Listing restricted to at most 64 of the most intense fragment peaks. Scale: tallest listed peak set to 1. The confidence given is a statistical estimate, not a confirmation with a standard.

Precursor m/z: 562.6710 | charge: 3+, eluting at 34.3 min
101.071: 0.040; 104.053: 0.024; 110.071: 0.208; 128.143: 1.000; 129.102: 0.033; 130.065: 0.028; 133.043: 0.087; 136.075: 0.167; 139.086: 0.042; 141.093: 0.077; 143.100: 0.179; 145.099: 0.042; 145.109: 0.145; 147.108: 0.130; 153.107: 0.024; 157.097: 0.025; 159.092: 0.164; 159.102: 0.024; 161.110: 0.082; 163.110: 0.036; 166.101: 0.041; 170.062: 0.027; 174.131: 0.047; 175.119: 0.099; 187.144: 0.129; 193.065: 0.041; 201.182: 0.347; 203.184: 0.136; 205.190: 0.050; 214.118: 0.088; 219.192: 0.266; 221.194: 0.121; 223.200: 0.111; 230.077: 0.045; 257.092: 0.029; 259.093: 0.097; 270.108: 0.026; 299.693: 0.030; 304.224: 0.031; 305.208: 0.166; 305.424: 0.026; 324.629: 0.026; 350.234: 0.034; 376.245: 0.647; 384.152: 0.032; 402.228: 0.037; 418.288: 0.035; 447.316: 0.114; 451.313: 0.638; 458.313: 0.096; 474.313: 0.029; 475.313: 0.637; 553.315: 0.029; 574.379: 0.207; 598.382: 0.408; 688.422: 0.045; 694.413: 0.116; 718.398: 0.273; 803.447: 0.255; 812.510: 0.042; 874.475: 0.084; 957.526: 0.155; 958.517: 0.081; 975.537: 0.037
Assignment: (+304.21)-AVVNDATIFK(+304.21) (confidence 99%)
PTMs: an iTRAQ 8-plex tag on the N-terminus and an iTRAQ 8-plex tag on K10 | Calculated monoisotopic mass: 1684.9973 Da | Error: -3.6 ppm | Bond coverage: 9 of 9 | Residues whose order the peaks leave open: none
Peak identities:
- b1, 376.245
- y1, 451.313
- b2, 475.313
- y2, 598.382
- b5, 803.447
- b3, 574.379
- whole tag, 305.208
- b7-H2O, 957.526
- a2, 447.316
- b4, 688.422
- y4, 812.510
- b7, 975.537
- y2^2, 299.693

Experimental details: The digesting enzyme was trypsin. Measured on Q Exactive.